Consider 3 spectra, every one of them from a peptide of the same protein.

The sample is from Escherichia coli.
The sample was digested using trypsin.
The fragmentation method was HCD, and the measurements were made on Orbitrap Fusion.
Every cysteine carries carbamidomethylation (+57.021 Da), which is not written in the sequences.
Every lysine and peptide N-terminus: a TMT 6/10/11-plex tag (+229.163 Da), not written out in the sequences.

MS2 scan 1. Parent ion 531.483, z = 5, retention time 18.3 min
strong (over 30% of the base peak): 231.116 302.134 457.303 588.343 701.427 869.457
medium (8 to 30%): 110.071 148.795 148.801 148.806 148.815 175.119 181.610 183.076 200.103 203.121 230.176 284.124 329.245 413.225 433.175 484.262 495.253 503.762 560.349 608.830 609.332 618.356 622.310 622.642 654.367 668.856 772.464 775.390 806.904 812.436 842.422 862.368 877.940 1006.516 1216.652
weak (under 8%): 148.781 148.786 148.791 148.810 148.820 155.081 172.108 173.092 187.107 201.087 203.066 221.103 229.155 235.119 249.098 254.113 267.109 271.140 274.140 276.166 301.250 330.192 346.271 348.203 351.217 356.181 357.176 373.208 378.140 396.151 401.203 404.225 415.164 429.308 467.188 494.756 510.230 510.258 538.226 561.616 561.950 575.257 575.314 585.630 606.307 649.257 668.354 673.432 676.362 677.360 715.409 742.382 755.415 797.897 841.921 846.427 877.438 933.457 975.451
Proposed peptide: VQMLAQAAEEHPLHGGTGIAHTR
Posterior probability: 0.99
Could also be: -
Peak annotations:
110.07 immonium H
172.11 internal-AQ-CO
173.09 internal-AE-CO
175.12 y1+
183.08 internal-AE-H2O
200.10 internal-AQ
201.09 internal-AE
235.12 internal-HP
249.10 internal-EH-H2O
267.11 internal-EH
271.14 internal-AQA
276.17 y2+
348.20 internal-HPL
378.14 internal-EEH-H2O
396.15 internal-EEH
413.23 y3+
467.19 internal-AEEH
484.26 y4+
494.76 y10-H2O++
495.25 y10-NH3++
503.76 y10++
561.62 y16+++
561.95 y16+++ 13C
608.83 y12++
609.33 y12++ 13C
654.37 y6+
668.35 y13-H2O++
668.86 y13-H2O++ 13C
677.36 y13++
701.43 b4+
755.42 y7+
772.46 b5+
797.90 y15-NH3++
812.44 y8+
841.92 y16++
842.42 y16++ 13C
869.46 y9+
877.44 y17++
1006.52 y10+
1216.65 y12+

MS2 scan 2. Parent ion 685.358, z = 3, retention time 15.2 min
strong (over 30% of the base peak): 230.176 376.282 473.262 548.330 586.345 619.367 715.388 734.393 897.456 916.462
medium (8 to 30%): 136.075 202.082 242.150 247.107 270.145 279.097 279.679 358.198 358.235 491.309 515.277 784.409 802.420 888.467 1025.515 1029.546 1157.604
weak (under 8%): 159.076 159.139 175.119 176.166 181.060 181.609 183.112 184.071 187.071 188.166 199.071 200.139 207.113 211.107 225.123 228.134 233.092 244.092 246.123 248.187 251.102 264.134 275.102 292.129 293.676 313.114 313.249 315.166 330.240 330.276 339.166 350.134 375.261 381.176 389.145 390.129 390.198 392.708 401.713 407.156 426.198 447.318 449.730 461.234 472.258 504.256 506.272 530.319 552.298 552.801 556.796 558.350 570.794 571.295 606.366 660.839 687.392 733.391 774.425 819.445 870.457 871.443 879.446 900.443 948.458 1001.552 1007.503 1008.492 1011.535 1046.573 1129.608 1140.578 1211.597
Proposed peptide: QDIESNLQYDAGDK
Posterior probability: 0.99
Could also be: -
Peak annotations:
136.08 immonium Y
159.08 internal-DA-CO
184.07 internal-SN-H2O
187.07 internal-DA
200.14 internal-NL-CO
202.08 internal-SN
228.13 internal-NL
242.15 internal-LQ
244.09 internal-DAG
251.10 internal-YD-CO
264.13 internal-QY-CO
279.10 internal-YD
292.13 internal-QY
315.17 internal-SNL
330.24 a1+
358.24 b1+
376.28 y1+
407.16 internal-QYD
473.26 b2+
491.31 y2+
504.26 y7-H2O++
530.32 y3-H2O+
548.33 y3+
558.35 a3+
586.35 b3+
619.37 y4+
687.39 a4+
715.39 b4+
734.39 y5+
774.43 a5+
784.41 b5-H2O+
802.42 b5+
879.45 y6-H2O+
888.47 a6+
897.46 y6+
916.46 b6+
1001.55 a7+
1007.50 y7-H2O+
1008.49 y7-NH3+
1011.54 b7-H2O+
1025.52 y7+
1029.55 b7+
1129.61 a8+
1140.58 b8-NH3+
1157.60 b8+

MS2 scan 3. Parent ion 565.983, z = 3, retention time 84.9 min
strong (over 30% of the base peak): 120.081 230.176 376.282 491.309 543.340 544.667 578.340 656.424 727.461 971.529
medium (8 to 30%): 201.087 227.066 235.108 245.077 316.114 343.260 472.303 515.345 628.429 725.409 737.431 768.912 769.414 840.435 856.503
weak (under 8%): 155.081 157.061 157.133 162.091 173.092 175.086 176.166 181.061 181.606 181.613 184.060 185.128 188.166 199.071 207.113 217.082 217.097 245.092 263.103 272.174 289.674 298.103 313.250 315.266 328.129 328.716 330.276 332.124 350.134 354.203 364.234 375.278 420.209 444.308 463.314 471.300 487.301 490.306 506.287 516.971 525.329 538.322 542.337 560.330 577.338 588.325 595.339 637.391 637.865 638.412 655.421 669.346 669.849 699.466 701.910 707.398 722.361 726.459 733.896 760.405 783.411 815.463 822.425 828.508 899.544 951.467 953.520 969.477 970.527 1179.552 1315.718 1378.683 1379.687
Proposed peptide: IEALAEDFSDK
Posterior probability: 0.99
Could also be: -
Peak annotations:
120.08 immonium F
157.13 internal-AL-CO
173.09 internal-EA-CO
185.13 internal-AL
201.09 internal-EA
207.11 internal-FS-CO
217.08 internal-ED-CO
217.10 internal-FS-H2O
227.07 internal-ED-H2O
235.11 internal-FS
245.08 internal-ED
263.10 internal-DF
289.67 y3++
315.27 a1+
343.26 b1+
354.20 y4-H2O++
376.28 y1+
444.31 a2+
472.30 b2+
491.31 y2+
515.35 a3+
525.33 b3-H2O+
543.34 b3+
560.33 y3-H2O+
578.34 y3+
628.43 a4+
638.41 b4-H2O+
656.42 b4+
699.47 a5+
707.40 y4-H2O+
725.41 y4+
727.46 b5+
822.43 y5-H2O+
828.51 a6+
840.44 y5+
856.50 b6+
951.47 y6-H2O+
953.52 b7-H2O+
969.48 y6+
971.53 b7+

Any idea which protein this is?
Glutamine--fructose-6-phosphate aminotransferase [isomerizing] (glmS, Q8XEG2).

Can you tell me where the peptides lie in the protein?
VQMLAQAAEEHPLHGGTGIAHTR (52-74), QDIESNLQYDAGDK (233-246), IEALAEDFSDK (455-465).

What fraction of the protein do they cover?
The sequence coverage is 48 of 609 residues, equal to 8%.